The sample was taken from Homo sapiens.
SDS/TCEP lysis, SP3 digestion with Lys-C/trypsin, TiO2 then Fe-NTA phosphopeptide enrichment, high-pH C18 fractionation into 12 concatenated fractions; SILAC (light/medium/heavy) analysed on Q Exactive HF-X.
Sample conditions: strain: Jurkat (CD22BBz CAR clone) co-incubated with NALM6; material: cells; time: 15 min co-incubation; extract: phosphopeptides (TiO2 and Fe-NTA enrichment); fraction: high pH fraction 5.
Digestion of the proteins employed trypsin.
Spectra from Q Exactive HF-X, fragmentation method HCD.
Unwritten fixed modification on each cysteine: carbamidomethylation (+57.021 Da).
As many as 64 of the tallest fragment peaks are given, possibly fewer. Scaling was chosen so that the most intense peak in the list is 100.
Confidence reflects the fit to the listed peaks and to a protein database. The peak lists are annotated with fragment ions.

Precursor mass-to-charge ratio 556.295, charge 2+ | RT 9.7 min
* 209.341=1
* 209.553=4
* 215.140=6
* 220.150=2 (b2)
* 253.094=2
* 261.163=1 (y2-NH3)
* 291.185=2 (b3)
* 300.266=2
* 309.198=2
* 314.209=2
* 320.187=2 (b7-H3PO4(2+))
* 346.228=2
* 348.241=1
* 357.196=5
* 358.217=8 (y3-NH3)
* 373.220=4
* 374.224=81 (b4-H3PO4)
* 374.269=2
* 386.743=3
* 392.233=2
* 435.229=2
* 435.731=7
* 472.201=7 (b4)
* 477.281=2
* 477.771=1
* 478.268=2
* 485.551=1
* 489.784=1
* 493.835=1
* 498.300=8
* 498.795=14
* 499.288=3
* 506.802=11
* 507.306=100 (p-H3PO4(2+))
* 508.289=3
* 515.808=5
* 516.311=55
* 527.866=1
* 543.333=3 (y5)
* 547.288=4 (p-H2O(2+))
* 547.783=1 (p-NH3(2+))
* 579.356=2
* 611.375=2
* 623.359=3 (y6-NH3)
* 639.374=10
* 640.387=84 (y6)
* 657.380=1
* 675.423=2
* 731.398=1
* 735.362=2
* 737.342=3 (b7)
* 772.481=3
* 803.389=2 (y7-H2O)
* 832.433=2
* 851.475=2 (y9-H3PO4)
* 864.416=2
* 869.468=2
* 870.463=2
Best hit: R(+6.02)GAT(+79.97)PPAPPR(+6.02)
How sure: 0.99
Alternatives: none in contention
Formula: C32[13C]12H75N16O15P; Matched intensity: 62%; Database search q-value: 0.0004; Source protein: Sterile alpha motif domain-containing protein 1 (SAMD1, Q6SPF0); Protein positions: 104-113; Measured neutral mass: 1110.575 Da